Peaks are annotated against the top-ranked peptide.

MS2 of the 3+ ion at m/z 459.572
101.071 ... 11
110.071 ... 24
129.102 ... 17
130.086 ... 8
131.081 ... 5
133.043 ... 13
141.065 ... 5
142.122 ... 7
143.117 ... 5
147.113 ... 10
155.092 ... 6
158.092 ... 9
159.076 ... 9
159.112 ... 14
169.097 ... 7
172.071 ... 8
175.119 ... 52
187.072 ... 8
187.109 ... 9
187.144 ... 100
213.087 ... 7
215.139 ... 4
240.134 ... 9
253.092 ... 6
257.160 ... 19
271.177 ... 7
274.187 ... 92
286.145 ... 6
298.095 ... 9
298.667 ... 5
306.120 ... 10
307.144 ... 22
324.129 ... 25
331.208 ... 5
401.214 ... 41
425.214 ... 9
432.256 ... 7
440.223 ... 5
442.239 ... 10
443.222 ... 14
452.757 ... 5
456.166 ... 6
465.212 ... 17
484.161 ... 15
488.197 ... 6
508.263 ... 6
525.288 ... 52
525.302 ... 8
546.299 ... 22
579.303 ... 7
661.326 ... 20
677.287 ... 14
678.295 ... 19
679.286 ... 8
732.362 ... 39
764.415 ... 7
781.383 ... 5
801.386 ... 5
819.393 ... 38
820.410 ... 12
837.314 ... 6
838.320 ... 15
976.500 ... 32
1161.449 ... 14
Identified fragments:
175.119 y1
401.214 y3
781.383 y7
525.288 b4
298.667 b5 2+
764.415 b7
976.500 b9
158.092 y1-NH3
508.263 b4-NH3
579.303 b5-NH3
240.134 int. APA
440.223 int. RPDA
Suggested sequence: RRPDAPAPDPER
P(correct): 90%
Mods: none
Molecular formula: C57H93N21O19
Explained intensity: 23%
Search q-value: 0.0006
Stretches of unproven order: R1-D4, P6-A7, P8-D9, P10-E11

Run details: Cell line proteomes, deep-scale with peptide fractionation; LC-MS/MS on an Orbitrap Fusion Lumos; reanalysed with MaxQuant. The digestion used trypsin. MS instrument: Orbitrap Fusion Lumos.